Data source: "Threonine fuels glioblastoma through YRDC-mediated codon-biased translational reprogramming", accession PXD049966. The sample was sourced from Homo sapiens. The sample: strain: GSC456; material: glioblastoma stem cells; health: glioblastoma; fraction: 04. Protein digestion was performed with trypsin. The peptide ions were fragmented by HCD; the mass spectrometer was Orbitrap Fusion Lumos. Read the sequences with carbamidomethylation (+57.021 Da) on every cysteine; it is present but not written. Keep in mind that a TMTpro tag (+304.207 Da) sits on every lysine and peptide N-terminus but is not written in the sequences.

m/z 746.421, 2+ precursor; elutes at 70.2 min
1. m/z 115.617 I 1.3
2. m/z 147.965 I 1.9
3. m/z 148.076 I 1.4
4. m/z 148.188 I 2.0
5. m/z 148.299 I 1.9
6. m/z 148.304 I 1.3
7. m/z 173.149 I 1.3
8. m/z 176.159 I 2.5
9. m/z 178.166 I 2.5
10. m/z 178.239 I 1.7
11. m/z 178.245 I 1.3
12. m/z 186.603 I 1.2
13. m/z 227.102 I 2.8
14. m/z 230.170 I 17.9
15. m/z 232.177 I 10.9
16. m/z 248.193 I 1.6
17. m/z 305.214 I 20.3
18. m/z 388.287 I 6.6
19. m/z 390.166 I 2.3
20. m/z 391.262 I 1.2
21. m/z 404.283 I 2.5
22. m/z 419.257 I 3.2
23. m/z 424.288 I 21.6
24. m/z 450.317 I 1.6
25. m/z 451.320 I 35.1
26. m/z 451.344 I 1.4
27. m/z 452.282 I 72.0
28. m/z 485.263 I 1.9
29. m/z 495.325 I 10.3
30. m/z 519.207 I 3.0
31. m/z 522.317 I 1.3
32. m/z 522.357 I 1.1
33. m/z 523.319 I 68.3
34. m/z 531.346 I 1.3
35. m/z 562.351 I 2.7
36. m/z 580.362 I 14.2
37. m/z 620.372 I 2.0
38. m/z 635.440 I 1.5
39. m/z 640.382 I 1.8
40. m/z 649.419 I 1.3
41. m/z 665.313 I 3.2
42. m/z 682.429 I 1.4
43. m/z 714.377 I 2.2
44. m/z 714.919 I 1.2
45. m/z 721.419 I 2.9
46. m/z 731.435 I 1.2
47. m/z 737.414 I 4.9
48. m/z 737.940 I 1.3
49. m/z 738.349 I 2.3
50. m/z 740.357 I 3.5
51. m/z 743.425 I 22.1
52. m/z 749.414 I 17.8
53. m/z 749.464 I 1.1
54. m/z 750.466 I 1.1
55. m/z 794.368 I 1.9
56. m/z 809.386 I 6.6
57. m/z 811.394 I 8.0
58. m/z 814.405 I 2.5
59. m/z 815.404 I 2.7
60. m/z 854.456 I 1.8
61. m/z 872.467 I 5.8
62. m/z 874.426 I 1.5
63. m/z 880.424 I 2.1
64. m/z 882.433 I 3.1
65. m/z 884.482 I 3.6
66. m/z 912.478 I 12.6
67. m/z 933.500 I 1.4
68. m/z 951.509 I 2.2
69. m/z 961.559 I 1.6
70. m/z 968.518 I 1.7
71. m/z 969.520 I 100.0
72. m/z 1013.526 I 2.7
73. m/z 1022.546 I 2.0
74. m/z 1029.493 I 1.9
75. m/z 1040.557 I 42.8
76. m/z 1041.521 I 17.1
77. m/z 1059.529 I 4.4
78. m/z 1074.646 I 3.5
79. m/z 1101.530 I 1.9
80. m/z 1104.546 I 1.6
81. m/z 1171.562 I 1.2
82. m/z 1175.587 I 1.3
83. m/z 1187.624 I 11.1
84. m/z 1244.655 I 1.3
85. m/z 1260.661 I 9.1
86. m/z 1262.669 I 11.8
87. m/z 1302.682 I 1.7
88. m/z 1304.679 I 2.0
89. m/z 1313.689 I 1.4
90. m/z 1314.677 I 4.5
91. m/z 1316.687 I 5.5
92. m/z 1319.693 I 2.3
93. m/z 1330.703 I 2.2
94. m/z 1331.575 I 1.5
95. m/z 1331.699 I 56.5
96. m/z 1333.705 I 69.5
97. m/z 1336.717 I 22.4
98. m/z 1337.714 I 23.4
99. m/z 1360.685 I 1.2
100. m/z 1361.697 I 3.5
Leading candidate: FAPEYEK (confident, 99%)
Formula: C58[13C]14H108N10[15N]4O19; Monoisotopic mass: 1490.8266 Da; Backbone bonds with an ion: 6 of 6; Source protein: Protein disulfide-isomerase A4 (PDIA4, P13667); Position in protein: 97-103; Organism: Homo sapiens; Peptide ends: one end was not made by the enzyme; Order not shown by the fragments: none
Assignments:
m/z 227.102: int. PE
m/z 305.214: whole tag
m/z 390.166: int. PEY
m/z 424.288: a1
m/z 451.320: y1
m/z 452.282: b1
m/z 485.263: y5++
m/z 495.325: a2
m/z 519.207: int. PEYE
m/z 523.319: b2
m/z 562.351: y2-H2O
m/z 580.362: y2
m/z 620.372: b3
m/z 721.419: a4
m/z 737.414: p-H2O++
m/z 743.425: y3
m/z 749.414: b4
m/z 854.456: y4-H2O
m/z 872.467: y4
m/z 884.482: a5
m/z 912.478: b5
m/z 951.509: y5-H2O
m/z 969.520: y5
m/z 1013.526: a6
m/z 1022.546: y6-H2O
m/z 1040.557: y6
m/z 1041.521: b6